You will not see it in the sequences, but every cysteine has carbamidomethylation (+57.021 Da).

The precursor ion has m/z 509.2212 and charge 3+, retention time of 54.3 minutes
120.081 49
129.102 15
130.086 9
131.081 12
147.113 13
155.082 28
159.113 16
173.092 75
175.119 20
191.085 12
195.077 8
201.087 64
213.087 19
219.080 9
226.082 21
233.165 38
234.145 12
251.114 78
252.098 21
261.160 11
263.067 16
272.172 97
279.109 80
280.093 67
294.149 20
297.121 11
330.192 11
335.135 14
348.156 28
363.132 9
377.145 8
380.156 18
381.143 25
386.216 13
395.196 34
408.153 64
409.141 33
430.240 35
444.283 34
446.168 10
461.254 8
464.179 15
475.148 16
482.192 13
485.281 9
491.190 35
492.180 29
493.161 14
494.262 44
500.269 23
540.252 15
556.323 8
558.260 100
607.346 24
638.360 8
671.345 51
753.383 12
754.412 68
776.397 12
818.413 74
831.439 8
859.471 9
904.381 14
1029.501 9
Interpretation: MAM[Oxidation]M[Oxidation]FEDGHPLSK
Estimated confidence: low
Other candidates: M[Oxidation]AMM[Oxidation]FEDGHPLSK [very low]; M[Oxidation]AM[Oxidation]MFEDGHPLSK [very low]
Too few site-determining ions to place the modification firmly.
Observed mass: 1524.642 Da
Marked peaks under the best match:
m/z 120.081: imm F
m/z 129.102: y1-H2O
m/z 130.086: y1-NH3
m/z 147.113: y1
m/z 234.145: y2
m/z 444.283: y4
m/z 638.360: y6
m/z 753.383: y7
m/z 1029.501: y9
Further peaks fit a co-eluting peptide: AEFIYTM[Oxidation]K, 2+, precursor 509.75. Ions: b2 201.087, y2 294.149, b3 348.156, y3 395.196, y4 558.260, y5 671.345, y6 818.413

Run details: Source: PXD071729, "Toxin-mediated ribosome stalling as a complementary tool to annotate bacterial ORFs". The sample is from Mycobacterium tuberculosis H37Rv. Proteins were cut into peptides with trypsin. The mass spectrometer was Orbitrap Eclipse.